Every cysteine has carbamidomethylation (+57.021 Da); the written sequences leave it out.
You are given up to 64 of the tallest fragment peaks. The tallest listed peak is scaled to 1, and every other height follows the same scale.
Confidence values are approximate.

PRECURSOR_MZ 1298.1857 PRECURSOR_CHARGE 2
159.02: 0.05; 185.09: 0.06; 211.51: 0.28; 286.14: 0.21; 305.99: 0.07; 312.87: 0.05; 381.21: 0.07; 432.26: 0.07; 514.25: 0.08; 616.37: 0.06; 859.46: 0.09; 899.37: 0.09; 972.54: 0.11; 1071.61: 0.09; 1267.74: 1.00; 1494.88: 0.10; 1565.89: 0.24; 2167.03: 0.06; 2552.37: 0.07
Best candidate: [Delta:H(2)C(2)]-SATIDSGDSGIANIPVVLQDIATGVR (low)
Observed mass: 2594.357 Da
Annotated peaks: 185.09 is b2, 286.14 is b3, 381.21 is b4-H2O, 432.26 is y4, 514.25 is b5, 616.37 is y6, 859.46 is y8, 899.37 is b10-H2O, 972.54 is y9, 1071.61 is y10, 1267.74 is y12, 1494.88 is y14, 1565.89 is y15

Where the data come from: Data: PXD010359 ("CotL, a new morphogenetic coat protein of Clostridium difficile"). Biological source: Clostridioides difficile 630. The proteins underwent trypsin digestion. Instrument: Q Exactive HF; fragmentation: HCD.